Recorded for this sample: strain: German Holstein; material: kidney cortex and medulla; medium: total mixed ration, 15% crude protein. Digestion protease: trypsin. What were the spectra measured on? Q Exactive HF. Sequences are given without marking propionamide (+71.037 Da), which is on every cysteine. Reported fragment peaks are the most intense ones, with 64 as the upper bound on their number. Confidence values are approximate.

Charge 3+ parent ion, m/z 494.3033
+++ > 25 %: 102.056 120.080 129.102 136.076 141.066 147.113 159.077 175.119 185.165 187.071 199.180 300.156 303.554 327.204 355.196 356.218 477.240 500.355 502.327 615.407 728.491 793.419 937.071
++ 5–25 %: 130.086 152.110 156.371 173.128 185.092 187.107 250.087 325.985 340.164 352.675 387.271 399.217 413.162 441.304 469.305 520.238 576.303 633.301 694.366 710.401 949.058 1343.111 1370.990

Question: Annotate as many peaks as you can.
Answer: y1 (147.113) | y4 (502.327) | y5 (615.407) | y6 (728.491) | b2 (187.071) | b3 (300.156) | y1-18 (129.102) | y1-17 (130.086) | a2 (159.077) | int. PSGI (355.196) | int. ILE (356.218) | int. IILE (469.305) | imm E (102.056)

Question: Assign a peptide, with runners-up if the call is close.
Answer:
  GELVPSGIILELLK: 0.99

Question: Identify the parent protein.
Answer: Adenylate kinase isoenzyme 5 (Ak5, A4IFD0), residues 432 to 445.